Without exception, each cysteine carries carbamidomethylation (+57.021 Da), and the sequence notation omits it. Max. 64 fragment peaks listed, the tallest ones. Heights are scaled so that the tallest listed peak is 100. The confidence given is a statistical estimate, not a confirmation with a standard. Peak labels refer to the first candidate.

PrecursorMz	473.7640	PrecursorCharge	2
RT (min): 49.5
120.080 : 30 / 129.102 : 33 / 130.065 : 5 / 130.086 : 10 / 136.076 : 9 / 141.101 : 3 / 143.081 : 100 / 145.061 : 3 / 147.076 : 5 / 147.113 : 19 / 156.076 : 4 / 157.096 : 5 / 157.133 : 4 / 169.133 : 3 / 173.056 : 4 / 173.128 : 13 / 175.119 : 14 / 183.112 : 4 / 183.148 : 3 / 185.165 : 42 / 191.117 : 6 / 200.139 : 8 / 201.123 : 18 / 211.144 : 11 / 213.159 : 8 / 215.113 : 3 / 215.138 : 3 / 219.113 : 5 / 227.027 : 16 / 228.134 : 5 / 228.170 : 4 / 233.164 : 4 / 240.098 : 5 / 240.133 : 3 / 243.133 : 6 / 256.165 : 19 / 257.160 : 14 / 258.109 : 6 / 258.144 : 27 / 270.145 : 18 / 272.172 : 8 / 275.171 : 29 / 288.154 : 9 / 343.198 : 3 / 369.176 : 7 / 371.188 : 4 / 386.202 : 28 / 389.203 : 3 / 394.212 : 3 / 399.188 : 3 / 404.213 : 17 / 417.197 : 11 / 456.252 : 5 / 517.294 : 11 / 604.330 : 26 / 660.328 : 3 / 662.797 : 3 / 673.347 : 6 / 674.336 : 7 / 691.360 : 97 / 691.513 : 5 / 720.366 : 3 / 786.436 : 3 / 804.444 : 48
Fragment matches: 129.102 -> y1-H2O | 130.086 -> y1-NH3 | 143.081 -> b1 | 147.113 -> y1 | 173.128 -> internal-IS-CO | 183.112 -> internal-IS-H2O | 201.123 -> internal-IS | 215.138 -> internal-IE-CO | 228.170 -> a2 | 240.098 -> internal-EQ-H2O | 243.133 -> internal-IE | 256.165 -> b2 | 257.160 -> y2-H2O | 258.109 -> internal-EQ | 258.144 -> y2-NH3 | 270.145 -> internal-ISS-H2O | 275.171 -> y2 | 288.154 -> internal-ISS | 343.198 -> b3 | 386.202 -> y3-H2O | 394.212 -> y7-NH3++ | 404.213 -> y3 | 417.197 -> internal-SSIE | 517.294 -> y4 | 604.330 -> y5 | 673.347 -> y6-H2O | 674.336 -> y6-NH3 | 691.360 -> y6 | 786.436 -> y7-H2O | 804.444 -> y7
Possible peptides:
- [+43.0058]-VISSIEQK (45%)
- [+43.0058]-VLSSIEQK (45%)
Leucine and isoleucine cannot be told apart here.

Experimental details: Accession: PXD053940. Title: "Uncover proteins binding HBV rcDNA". The sample was taken from Homo sapiens. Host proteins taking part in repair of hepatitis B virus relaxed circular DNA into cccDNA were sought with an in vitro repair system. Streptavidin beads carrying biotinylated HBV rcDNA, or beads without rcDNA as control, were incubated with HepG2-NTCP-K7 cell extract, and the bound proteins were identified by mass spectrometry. Sample details: strain: HepG2-NTCP-K7; material: cell extract; time: 5 min; extract: streptavidin bead pull-down, urea elution. The protease here was trypsin. Which instrument and fragmentation? Orbitrap Exploris 480 and HCD.